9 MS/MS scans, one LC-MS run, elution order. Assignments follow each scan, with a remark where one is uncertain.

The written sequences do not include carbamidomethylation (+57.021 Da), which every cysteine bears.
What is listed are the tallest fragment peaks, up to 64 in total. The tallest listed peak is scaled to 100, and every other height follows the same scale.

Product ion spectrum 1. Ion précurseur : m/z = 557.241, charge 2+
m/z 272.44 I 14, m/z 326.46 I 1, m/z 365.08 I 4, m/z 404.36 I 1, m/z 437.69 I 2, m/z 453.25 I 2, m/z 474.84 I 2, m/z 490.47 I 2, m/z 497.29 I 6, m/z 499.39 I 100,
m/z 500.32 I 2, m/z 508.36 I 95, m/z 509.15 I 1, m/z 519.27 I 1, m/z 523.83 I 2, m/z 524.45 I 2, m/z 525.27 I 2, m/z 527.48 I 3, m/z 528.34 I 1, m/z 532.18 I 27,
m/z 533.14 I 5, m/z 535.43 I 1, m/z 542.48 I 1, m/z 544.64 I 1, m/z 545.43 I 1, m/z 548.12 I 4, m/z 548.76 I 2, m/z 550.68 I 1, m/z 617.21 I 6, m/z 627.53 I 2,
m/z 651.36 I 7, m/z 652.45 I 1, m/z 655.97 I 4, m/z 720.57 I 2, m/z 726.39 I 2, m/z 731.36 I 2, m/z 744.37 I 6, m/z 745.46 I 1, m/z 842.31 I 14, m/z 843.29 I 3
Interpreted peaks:
- y4+, 497.29
- y6+, 651.36
- b6+, 617.21
- b8+, 842.31
- b4-H3PO4+, 365.08
- b6-H3PO4+, 519.27
- b8-H3PO4+, 744.37
- a5+, 532.18
- precursor-H3PO4++, 508.36
- y6+ isotope, 652.45
- b8-H3PO4+ isotope, 745.46
- b8+ isotope, 843.29
Potential peptides:
#1 (pyro)-QPSS(ph)PGPQPR, moderate
#2 (pyro)-QPS(ph)SPGPQPR, very low
Localization is not certain.
Source protein: Alpha-1-syntrophin (Snta1, Q61234); Taxon: Mus musculus

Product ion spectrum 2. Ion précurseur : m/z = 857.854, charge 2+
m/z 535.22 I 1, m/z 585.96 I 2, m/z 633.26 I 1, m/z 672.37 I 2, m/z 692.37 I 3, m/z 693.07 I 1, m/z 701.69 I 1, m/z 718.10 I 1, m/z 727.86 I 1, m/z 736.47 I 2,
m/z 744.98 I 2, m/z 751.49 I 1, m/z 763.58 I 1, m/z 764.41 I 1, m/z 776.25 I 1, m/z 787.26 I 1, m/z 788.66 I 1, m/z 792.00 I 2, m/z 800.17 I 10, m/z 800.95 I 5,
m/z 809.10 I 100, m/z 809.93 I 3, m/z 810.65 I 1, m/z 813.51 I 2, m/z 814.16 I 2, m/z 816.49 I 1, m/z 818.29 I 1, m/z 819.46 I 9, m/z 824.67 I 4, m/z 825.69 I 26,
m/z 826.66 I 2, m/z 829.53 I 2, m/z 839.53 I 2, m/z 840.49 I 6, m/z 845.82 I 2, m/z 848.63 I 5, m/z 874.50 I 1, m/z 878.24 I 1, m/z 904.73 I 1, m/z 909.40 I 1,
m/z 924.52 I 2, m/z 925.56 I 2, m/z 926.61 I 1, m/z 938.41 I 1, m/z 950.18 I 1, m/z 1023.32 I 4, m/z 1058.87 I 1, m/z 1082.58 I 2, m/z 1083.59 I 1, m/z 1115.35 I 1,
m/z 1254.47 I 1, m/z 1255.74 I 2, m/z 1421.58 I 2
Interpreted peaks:
- y7+, 692.37
- y11+, 1082.58
- b9+, 1023.32
- b5-H3PO4+, 535.22
- b7-H2O+, 819.46
- b9-H3PO4+, 925.56
- precursor-H3PO4++, 809.10
- b9-H3PO4+ isotope, 926.61
- y11+ isotope, 1083.59
Potential peptides:
#1 RHS(ph)GDFGADAQGAMSK, high
Source protein: Myoglobin (Mb, P04247); Taxon: Mus musculus; Order taken from the database: R1-D5, F6-D9, A10-K16

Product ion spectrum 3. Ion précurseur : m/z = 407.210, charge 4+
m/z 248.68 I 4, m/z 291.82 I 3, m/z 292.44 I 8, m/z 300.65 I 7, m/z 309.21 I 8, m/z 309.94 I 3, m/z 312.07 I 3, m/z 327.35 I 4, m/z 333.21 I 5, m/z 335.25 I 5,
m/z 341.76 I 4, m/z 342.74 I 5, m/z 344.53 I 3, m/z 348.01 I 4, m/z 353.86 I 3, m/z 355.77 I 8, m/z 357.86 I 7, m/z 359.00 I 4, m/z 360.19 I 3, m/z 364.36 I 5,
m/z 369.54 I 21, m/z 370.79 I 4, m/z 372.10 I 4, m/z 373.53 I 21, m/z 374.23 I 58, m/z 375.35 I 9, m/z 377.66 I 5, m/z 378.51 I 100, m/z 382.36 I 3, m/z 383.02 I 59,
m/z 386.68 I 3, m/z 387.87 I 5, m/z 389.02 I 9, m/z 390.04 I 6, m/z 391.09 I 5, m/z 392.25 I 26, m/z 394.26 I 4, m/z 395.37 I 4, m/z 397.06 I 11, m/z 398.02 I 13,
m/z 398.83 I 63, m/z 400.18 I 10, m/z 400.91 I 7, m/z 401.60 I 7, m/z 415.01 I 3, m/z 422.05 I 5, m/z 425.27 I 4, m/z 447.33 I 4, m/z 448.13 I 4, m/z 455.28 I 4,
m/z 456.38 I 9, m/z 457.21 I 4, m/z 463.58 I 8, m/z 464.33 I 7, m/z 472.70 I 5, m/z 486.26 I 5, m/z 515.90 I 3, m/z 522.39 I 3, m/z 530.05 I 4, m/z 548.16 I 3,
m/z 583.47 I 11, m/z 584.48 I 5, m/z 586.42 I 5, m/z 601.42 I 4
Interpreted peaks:
- y5+, 583.47
- y7++, 392.25
- y8++, 456.38
- b6-H3PO4++, 309.21
- b7-H3PO4++, 373.53
- precursor-H3PO4++++, 383.02
- y5+ isotope, 584.48
Potential peptides:
#1 KKGSS(ph)FQTVSALHR, low
#2 KKGS(ph)SFQTVSALHR, low
Localization is not certain.

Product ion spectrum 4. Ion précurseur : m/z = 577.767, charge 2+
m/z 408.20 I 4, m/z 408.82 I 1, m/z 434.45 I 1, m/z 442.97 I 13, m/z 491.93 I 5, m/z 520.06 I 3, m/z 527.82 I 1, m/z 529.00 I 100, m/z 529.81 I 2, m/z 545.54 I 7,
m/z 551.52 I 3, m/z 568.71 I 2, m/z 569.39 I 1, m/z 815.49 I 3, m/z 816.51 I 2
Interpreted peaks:
- y7+, 815.49
- y7++, 408.20
- y8++, 491.93
- y8-H3PO4++, 442.97
- precursor-H3PO4++, 529.00
- precursor-H2O++, 568.71
- y7+ isotope, 816.51
Potential peptides:
#1 TAS(ph)PHFTVSK, high
Source protein: Titin (Ttn, A2ASS6); Taxon: Mus musculus; Order taken from the database: T1-A2, P4-K10

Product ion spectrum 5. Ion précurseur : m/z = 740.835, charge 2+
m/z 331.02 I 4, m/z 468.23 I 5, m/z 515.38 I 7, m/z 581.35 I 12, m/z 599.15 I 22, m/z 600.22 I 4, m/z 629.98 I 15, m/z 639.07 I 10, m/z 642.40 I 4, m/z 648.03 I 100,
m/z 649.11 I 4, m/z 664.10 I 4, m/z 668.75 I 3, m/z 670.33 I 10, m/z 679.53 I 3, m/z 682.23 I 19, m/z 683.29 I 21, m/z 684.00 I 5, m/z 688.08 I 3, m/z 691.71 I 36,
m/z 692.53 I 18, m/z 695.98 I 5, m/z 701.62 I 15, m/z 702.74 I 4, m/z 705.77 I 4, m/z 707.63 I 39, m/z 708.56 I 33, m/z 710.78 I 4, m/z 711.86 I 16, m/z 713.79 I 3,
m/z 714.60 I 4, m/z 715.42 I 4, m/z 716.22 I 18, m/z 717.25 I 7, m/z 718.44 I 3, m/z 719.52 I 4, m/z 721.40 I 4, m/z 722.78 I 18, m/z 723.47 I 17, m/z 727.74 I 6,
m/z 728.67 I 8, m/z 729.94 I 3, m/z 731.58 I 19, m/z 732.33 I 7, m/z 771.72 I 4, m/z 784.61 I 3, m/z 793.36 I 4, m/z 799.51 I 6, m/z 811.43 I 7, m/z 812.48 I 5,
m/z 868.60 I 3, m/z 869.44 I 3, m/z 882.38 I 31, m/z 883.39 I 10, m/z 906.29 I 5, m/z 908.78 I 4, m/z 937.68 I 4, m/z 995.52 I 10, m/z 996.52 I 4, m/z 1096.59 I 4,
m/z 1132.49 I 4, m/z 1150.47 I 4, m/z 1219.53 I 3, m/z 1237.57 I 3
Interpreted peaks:
- y3+, 331.02
- y5+, 515.38
- y6+, 682.23
- y7+, 811.43
- y8+, 882.38
- y9+, 995.52
- y10+, 1096.59
- y12++, 648.03
- y13++, 683.29
- b7+, 670.33
- b8+, 799.51
- b11+, 1150.47
- b12+, 1237.57
- y7-H2O+, 793.36
- y12-H2O++, 639.07
- b5-H2O+, 468.23
- b6-H2O+, 581.35
- b9-H3PO4+, 868.60
- b11-H2O+, 1132.49
- b12-H2O+, 1219.53
- precursor-H3PO4++, 691.71
- y7+ isotope, 812.48
- y8+ isotope, 883.39
- y9+ isotope, 996.52
Potential peptides:
#1 DAPTTLAES(ph)PSSPK, high
Source protein: Nascent polypeptide-associated complex subunit alpha, muscle-specific form (Naca, P70670); Taxon: Mus musculus; Order taken from the database: P3-T4, P10-S11, P13-K14

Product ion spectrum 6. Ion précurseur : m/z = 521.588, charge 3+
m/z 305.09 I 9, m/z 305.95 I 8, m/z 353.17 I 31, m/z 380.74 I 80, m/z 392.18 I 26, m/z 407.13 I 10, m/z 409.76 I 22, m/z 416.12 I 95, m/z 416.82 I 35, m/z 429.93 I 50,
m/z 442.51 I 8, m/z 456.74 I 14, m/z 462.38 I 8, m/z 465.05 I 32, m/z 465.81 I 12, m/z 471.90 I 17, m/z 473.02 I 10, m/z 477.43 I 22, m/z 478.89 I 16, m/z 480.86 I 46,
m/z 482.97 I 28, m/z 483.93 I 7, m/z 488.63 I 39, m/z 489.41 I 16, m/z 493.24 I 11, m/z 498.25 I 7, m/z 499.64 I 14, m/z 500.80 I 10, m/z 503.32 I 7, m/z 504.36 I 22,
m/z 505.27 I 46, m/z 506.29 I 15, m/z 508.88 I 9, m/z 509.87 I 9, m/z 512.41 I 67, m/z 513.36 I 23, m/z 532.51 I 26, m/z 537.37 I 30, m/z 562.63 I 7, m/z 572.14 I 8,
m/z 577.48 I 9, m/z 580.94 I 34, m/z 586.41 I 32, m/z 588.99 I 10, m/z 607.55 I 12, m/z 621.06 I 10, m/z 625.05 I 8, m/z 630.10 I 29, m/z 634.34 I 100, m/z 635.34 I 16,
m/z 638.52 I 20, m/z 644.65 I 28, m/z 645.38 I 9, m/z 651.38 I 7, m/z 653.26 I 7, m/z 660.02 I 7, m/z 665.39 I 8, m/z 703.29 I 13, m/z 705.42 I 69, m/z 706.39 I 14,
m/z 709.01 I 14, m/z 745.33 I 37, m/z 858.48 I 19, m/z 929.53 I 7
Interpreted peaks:
- y3+, 305.09
- y4+, 392.18
- y5+, 505.27
- y6+, 634.34
- y7+, 705.42
- y7++, 353.17
- y8++, 409.76
- b7+, 745.33
- b8+, 858.48
- b8++, 429.93
- b11++, 586.41
- b13++, 665.39
- b8-H3PO4++, 380.74
- b9-H3PO4++, 416.12
- b10-H3PO4++, 480.86
- b11-H3PO4++, 537.37
- b12-H3PO4++, 580.94
- b14-H3PO4++, 660.02
- b9++ or y10-H2O++, 465.05
- b14++ or y14-H2O++, 709.01
- precursor-H3PO4+++, 488.63
- y5+ isotope, 506.29
- y6+ isotope, 635.34
- y7+ isotope, 706.39
Potential peptides:
#1 KTGS(ph)YGALAEISASK, moderate
#2 KT(ph)GSYGALAEISASK, very low
Localization is not certain.
Source protein: Protein phosphatase 1 regulatory subunit 12A (Ppp1r12a, Q9DBR7); Taxon: Mus musculus

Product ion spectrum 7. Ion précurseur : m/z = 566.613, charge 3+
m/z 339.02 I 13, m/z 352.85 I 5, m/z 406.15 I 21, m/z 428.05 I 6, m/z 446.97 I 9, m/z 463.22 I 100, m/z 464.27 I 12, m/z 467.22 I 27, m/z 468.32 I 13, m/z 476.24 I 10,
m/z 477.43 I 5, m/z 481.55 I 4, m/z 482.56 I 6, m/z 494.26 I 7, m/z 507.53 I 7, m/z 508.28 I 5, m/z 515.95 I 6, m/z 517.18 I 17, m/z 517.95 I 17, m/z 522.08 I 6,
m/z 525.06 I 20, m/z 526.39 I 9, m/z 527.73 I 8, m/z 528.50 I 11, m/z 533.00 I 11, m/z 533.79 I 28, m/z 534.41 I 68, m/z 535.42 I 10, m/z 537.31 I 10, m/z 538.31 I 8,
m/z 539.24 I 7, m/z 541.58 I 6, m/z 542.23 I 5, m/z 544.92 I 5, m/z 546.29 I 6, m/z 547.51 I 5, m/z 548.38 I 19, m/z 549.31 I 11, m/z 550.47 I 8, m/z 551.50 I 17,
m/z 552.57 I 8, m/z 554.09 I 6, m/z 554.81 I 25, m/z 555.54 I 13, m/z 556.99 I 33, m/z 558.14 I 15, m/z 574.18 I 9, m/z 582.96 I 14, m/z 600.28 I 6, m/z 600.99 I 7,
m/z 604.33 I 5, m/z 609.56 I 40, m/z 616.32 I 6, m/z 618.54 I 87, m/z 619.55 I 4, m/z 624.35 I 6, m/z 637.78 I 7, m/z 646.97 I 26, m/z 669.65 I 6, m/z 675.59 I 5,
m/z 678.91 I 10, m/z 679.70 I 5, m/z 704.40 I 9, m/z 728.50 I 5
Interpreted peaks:
- y4+, 406.15
- y5+, 463.22
- y8+, 704.40
- y15++, 678.91
- b11++, 526.39
- b12++, 582.96
- b13++, 618.54
- b14++, 646.97
- y6-NH3+ or b11-H2O++, 517.18
- y5+ isotope, 464.27
Potential peptides:
#1 SSS(ph)PGKLLGSGLAGGSSR, moderate
#2 SS(ph)SPGKLLGSGLAGGSSR, very low
#3 S(ph)SSPGKLLGSGLAGGSSR, very low
Localization is not certain.
Source protein: CLIP-associating protein 1 (Clasp1, Q80TV8); Taxon: Mus musculus

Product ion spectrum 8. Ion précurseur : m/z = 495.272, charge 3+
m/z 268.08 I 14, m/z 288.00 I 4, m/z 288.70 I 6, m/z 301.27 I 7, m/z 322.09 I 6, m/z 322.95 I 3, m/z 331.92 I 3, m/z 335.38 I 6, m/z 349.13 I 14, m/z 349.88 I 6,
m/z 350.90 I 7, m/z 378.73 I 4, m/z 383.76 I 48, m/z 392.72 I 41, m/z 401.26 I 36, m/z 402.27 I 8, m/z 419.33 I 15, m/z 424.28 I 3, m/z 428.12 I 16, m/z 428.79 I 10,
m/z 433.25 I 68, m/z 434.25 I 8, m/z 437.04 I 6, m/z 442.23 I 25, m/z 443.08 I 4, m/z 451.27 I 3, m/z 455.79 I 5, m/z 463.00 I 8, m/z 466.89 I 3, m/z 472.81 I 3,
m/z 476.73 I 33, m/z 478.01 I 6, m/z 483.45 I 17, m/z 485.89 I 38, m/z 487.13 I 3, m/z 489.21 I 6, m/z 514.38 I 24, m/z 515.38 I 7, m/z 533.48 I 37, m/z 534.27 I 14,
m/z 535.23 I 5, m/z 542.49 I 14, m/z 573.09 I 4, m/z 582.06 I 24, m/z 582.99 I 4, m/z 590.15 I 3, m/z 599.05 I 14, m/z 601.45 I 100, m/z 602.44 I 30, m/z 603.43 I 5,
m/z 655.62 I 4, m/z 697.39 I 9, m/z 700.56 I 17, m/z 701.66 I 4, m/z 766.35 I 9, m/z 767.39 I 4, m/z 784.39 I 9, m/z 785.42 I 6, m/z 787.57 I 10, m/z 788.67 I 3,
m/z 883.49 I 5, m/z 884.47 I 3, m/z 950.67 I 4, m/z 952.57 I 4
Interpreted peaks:
- y3+, 401.26
- y4+, 514.38
- y5+, 601.45
- b8+, 883.49
- b8++, 442.23
- b9++, 485.89
- b10++, 542.49
- b11++, 599.05
- b9-H2O++, 476.73
- b10-H2O++, 533.48
- precursor-H3PO4+++, 463.00
- y3+ isotope, 402.27
- y4+ isotope, 515.38
- y5+ isotope, 602.44
- b8+ isotope, 884.47
Potential peptides:
#1 STKARTS(ph)ASIILR, low
#2 S(ph)TKARTSASIILR, very low
#3 STKART(ph)SASIILR, very low
#4 ST(ph)KARTSASIILR, very low
Localization is not certain.
Source protein: T-complex polypeptide 1 (Tcp-1, Q9QZ33); Taxon: Mus musculus

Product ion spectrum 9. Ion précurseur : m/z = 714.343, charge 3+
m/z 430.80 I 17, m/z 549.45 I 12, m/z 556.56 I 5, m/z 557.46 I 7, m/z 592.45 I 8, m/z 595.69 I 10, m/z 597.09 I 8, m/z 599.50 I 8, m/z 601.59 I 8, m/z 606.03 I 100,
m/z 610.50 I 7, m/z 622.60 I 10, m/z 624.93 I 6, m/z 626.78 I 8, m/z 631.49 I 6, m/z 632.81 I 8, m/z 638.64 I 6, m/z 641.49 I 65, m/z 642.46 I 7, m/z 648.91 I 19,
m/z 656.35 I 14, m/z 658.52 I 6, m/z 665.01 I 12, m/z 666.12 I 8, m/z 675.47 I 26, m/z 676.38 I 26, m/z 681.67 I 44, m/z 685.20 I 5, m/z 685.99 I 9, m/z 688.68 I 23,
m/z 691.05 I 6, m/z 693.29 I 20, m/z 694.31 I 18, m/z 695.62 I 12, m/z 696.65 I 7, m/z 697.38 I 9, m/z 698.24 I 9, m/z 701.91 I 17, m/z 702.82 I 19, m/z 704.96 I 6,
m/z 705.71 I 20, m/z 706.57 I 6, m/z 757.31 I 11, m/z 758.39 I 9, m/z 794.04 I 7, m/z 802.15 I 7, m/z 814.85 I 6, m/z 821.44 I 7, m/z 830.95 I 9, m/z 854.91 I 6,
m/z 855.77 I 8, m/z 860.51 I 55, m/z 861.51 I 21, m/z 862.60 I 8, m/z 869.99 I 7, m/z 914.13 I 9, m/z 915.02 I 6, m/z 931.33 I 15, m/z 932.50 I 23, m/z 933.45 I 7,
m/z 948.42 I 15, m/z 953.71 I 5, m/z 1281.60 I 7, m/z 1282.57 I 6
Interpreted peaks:
- y10++, 606.03
- y11+, 1281.60
- y11++, 641.49
- b7+, 693.29
- b8+, 860.51
- b8++, 430.80
- b9+, 931.33
- b18+++, 656.35
- y7-H3PO4+, 757.31
- y11-H3PO4++, 592.45
- precursor-H3PO4+++, 681.67
- b8+ isotope, 861.51
- y11+ isotope, 1282.57
Potential peptides:
#1 ALKAATHS(ph)AQVQLVS(ph)EATR, very low
#2 ALKAAT(ph)HSAQVQLVS(ph)EATR, very low
Localization is not certain.

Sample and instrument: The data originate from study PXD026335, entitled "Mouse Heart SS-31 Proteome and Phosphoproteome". The sample originates from Mus musculus. Hearts ground in liquid nitrogen, lysed in 8 M urea, reduced, alkylated and trypsin-digested, then desalted on tC18. Phosphopeptides enriched by Fe-IMAC; nanoLC C18 90 min gradient on an Orbitrap Velos, top-20 CID data-dependent acquisition. Experimental condition: material: heart; extract: phosphopeptide enrichment (Fe-IMAC); method: LTQ Orbitrap Velos, CID ion trap MS/MS. Protease: trypsin. Fragmented using CID. The fragment scans are low resolution (about ±0.5 m/z).